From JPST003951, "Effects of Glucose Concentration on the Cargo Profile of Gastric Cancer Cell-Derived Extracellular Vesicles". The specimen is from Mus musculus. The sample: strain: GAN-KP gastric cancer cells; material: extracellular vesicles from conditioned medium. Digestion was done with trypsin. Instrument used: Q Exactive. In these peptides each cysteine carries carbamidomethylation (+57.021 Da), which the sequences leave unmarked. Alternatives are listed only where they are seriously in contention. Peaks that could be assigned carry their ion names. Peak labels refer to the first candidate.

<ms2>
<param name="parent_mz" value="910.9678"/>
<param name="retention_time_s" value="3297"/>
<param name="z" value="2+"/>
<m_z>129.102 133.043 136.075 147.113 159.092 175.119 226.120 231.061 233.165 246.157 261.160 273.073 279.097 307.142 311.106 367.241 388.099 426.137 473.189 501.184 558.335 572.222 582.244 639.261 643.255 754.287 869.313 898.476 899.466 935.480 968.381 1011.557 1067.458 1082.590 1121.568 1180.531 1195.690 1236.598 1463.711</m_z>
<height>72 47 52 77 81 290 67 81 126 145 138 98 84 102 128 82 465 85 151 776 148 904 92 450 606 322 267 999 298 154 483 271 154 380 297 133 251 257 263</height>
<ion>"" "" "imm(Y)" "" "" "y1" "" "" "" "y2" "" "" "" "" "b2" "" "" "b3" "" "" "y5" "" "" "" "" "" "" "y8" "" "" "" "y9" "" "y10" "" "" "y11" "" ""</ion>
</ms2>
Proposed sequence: M[+15.9949]YDSLLALPQDLQAAR (high)
Calculated mass: 1819.9138 Da
Error: +4.0 ppm
Explained intensity: 28%
Bonds covered: 9 of 15
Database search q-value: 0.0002
Species: Mus musculus